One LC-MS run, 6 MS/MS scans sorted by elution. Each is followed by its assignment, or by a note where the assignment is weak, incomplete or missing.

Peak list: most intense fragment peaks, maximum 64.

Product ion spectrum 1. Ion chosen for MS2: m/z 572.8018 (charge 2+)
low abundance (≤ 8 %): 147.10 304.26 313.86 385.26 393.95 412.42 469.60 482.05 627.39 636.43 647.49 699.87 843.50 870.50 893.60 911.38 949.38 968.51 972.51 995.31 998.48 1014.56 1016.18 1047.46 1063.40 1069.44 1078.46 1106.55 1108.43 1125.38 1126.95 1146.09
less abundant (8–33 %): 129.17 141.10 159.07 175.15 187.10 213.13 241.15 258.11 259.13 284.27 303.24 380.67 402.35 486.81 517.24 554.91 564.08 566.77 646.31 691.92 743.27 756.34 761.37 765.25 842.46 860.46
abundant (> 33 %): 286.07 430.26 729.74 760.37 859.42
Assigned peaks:
mz,ion
175.15,y1
303.24,y2
402.35,y3
517.24,y4
646.31,y5
760.37,y6
380.67,y6(2+)
859.42,y7
430.26,y7(2+)
972.51,y8
486.81,y8(2+)
286.07,b3
743.27,b7
482.05,b5-17
258.11,a3
842.46,b8 or y7-17
564.08,precursor-18(2+)
647.49,y5 iso1
761.37,y6 iso1
860.46,y7 iso1
Top hit: DGLVNEDVKR (prob. 99%)
Calculated monoisotopic mass: 1143.5884 Da
Peptide ends: one end was not made by the enzyme
Order not fixed by the main ion series: D1-G2

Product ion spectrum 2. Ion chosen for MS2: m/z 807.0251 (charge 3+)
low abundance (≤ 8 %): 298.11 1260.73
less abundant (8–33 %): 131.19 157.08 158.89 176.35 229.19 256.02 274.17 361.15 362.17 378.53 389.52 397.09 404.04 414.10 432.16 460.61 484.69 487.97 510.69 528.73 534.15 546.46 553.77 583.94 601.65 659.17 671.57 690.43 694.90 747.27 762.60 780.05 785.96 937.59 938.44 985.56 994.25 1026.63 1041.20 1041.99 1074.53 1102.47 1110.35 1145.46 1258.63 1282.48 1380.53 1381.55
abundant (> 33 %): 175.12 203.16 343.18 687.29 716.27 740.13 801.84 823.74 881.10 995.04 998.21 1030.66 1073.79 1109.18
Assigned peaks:
mz,ion
175.12,y1
389.52,y3
690.43,y12(2+)
823.74,y14(2+)
881.10,y15(2+)
937.59,y16(2+)
687.29,y18(3+)
1073.79,y19(2+)
716.27,y19(3+)
1109.18,y20(2+)
740.13,y20(3+)
203.16,b2
274.17,b3
361.15,b4
432.16,b5
659.17,b7
528.73,b15(3+)
157.08,y1-18
1102.47,y9-18
1260.73,y11-18
343.18,b4-18
Top hit: SDASANLDEHTASHM(+15.99)C(+57.02)SLSLTR (prob. 75%)

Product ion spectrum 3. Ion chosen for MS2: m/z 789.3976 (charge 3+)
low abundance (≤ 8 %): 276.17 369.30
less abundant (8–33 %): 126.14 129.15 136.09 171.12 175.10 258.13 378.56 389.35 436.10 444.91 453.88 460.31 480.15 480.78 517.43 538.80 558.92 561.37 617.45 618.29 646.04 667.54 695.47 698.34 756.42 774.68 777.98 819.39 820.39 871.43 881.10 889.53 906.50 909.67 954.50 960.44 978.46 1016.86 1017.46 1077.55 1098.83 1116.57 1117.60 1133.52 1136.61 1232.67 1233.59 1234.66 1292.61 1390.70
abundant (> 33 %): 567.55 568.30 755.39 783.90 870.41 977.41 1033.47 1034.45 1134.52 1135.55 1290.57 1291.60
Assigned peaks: -
Top hit: no reliable match

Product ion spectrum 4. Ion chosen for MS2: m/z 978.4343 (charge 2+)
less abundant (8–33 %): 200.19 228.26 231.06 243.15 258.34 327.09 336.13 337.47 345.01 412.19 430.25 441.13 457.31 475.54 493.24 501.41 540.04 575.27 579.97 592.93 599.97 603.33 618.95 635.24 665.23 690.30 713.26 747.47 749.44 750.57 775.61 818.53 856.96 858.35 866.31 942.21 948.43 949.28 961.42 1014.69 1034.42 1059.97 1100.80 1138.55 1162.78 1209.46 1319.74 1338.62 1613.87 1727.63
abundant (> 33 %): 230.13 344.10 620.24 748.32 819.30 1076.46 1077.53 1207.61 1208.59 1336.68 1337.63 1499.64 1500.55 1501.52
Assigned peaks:
mz,ion
748.32,y7
819.30,y8
948.43,y9
1076.46,y10
1207.61,y11
1499.64,y13
750.57,y13(2+)
230.13,b2
344.10,b3
457.31,b4
1208.59,b10
327.09,b3-17
603.33,b5-17
620.24,y5 or b5
1336.68,y12 or b12
1209.46,b10 iso1
1500.55,y13 iso1
Top hit: TQNIYEMQEAGAQ(+0.98)GVC(+57.02)R (prob. 55%) / TQNIYEMQ(+0.98)EAGAQGVC(+57.02)R (prob. 10%)
Localization is not certain.

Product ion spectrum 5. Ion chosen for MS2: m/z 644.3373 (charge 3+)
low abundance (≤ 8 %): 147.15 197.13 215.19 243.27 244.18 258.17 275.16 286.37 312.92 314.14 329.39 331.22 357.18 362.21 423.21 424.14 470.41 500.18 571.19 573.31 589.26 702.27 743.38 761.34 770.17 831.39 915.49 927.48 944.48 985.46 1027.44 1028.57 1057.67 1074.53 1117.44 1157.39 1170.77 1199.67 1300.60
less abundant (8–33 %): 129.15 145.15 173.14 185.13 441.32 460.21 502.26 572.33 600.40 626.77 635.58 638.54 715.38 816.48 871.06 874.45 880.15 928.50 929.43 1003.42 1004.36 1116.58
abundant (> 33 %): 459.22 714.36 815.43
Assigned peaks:
mz,ion
147.15,y1
275.16,y2
362.21,y3
459.22,y4
572.33,y5
714.36,y7
815.43,y8
928.50,y9
1057.67,y10
1170.77,y11
880.15,y16(2+)
173.14,b2
761.34,b7
874.45,b8
1003.42,b9
502.26,b9(2+)
1116.58,b10
258.17,y2-17
871.06,y16-18(2+)
357.18,b4-18
743.38,b7-18
985.46,b9-18
600.40,b11-18(2+)
145.15,a2
129.15,y1-18 or y2-18(2+)
638.54,precursor-18(3+)
460.21,y4 iso1
573.31,y5 iso1
715.38,y7 iso1
816.48,y8 iso1
929.43,y9 iso1
1004.36,b9 iso1
1117.44,b10 iso1
Top hit: ATN(+0.98)SEKEIELTAALPSQK (prob. 95%)
Calculated monoisotopic mass: 1929.9895 Da
Order not fixed by the main ion series: A1-T2, N3-E7

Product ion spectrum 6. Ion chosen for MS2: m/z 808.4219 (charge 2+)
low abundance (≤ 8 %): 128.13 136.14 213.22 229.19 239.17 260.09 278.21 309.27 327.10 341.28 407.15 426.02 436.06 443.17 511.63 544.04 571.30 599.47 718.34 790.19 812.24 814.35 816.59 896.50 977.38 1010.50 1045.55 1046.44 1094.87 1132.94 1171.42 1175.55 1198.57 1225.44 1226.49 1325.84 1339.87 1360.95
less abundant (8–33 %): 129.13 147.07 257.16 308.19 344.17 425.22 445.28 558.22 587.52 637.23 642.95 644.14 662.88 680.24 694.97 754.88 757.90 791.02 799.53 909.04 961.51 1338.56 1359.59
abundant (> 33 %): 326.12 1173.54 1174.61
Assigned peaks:
mz,ion
147.07,y1
278.21,y2
961.51,y8
1173.54,y10
587.52,y10(2+)
1359.59,y12
680.24,y12(2+)
257.16,b2
344.17,b3
443.17,b4
1225.44,b11
1338.56,b12
129.13,y1-18
260.09,y2-18
814.35,y7-18
239.17,b2-18
326.12,b3-18
425.22,b4-18
637.23,b6-18
128.13,a1
229.19,a2
799.53,precursor-18(2+)
1174.61,y10 iso1
1226.49,b11 iso1
Top hit: (+42.01)-LTSVPDEGREVLMK (prob. 85%)
Calculated monoisotopic mass: 1614.8287 Da
Order not fixed by the main ion series: L1-T2, P5-D6, E7-V11

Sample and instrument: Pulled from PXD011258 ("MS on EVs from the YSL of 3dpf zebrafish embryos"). The sample was obtained from Danio rerio. Sample conditions: material: extracellular vesicles. The proteins had been digested by trypsin. Fragmentation was carried out by HCD, with LTQ Orbitrap as the instrument. The fragment scans are low resolution (about ±0.5 m/z).